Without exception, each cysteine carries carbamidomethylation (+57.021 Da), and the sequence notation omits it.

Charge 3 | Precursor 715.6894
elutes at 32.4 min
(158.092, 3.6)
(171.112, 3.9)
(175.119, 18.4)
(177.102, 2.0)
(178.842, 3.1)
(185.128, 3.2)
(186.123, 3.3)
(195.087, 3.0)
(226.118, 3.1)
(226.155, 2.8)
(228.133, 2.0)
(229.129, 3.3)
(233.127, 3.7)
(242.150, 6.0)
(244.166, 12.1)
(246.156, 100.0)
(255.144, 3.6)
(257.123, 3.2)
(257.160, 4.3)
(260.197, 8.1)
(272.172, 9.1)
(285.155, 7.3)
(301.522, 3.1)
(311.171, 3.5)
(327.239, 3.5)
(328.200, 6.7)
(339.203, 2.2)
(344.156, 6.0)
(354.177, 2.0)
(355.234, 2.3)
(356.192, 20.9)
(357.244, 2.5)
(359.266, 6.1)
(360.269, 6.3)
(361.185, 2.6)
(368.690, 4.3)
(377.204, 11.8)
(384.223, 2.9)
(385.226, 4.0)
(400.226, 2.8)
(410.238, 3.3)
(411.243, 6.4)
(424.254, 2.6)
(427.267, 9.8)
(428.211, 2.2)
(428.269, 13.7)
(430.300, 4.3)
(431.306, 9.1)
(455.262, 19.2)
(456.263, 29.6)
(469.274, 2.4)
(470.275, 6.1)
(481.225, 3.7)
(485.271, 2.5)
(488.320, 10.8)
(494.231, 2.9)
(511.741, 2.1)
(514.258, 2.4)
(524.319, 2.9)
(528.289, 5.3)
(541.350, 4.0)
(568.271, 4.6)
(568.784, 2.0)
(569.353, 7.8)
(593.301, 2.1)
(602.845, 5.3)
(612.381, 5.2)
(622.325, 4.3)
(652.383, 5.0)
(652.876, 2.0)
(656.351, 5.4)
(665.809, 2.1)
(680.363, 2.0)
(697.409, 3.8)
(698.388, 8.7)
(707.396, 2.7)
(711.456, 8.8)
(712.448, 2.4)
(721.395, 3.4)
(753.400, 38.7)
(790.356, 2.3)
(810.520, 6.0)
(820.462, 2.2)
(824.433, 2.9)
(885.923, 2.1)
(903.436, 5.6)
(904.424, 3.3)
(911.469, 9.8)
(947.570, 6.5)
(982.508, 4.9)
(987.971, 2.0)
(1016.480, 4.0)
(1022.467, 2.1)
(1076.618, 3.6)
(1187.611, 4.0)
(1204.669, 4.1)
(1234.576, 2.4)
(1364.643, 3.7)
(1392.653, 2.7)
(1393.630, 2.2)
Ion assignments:
m/z 158.09: y1-NH3
m/z 171.11: b2
m/z 175.12: y1
m/z 228.13: b3
m/z 255.14: y2-NH3
m/z 272.17: y2
m/z 354.18: internal-PQQ
m/z 368.69: y6-NH3^2+
m/z 377.20: y6^2+
m/z 400.23: y3
m/z 528.29: y4
m/z 656.35: y5
m/z 753.40: y6
m/z 824.43: y7
m/z 885.92: y15^2+
m/z 903.44: b8
m/z 911.47: y8
m/z 982.51: y9
m/z 987.97: y17^2+
m/z 1016.48: y18^2+
m/z 1234.58: b11
m/z 1392.65: b13
Best candidate: LGGFQERDPYASAPQQQPR - very strong
PTMs: none
Calculated mass: 2144.0399 Da
Share of listed intensity explained: 23%
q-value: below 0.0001
Neutral mass: 2144.046 Da
Order not fixed by the main ion series: Q5-D8, P9-Y10
Likely interfering peptide: KVGAEHVVGVALPR [z=2] - b5 485.27, y6 612.38, b7 721.40, y8 810.52, b8 820.46, y10 1076.62

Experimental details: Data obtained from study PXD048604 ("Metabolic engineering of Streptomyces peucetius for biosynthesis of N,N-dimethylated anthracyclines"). organism=Streptomyces peucetius subsp. caesius. The digestion used trypsin. MS/MS on Q Exactive HF, fragmentation by HCD.